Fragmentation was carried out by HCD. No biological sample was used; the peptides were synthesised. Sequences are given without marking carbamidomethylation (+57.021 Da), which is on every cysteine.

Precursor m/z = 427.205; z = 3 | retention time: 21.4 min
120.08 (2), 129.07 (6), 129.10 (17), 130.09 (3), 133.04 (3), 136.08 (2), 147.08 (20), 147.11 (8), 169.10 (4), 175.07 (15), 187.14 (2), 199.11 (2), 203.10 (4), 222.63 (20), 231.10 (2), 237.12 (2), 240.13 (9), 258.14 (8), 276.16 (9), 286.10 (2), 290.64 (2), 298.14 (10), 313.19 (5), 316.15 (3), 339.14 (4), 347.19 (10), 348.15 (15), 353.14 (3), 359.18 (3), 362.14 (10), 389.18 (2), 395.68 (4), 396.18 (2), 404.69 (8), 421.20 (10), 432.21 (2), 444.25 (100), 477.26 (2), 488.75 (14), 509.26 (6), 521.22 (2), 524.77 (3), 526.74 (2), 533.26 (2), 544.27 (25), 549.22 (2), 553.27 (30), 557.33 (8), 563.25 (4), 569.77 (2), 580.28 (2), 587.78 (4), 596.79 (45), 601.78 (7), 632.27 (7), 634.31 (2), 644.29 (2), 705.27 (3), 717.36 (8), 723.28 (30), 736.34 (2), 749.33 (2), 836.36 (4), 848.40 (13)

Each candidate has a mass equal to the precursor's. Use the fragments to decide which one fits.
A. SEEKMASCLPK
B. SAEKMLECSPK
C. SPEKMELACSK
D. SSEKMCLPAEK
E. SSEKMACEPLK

D
Ion matches (b and y): 2 for A, 2 for B, 2 for C, 18 for D and 10 for E.

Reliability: very strong
Ions assigned: 444.25 y4, 596.79 y10++, 723.28 b6, 553.27 y9++, 544.27 y9-H2O++, 222.63 y4++, 147.08 a2, 129.10 y1-H2O, 175.07 b2, 488.75 y8++, 848.40 y7, 362.14 b6++, 298.14 internal-PAE, 347.19 y3, 421.20 parent-H2O+++, 276.16 y2, 717.36 y6, 258.14 y2-H2O, 557.33 y5, 147.11 y1, 169.10 internal-PA, 563.25 b5, 836.36 b7, 587.78 y10-H2O++, 133.04 imm(C(cam)), 359.18 y6++, 130.09 y1-NH3, 705.27 b6-H2O, 353.14 b6-H2O++, 549.22 internal-EKMC, 432.21 b4, 286.10 b3-H2O, 533.26 internal-KMCL, 389.18 internal-EKM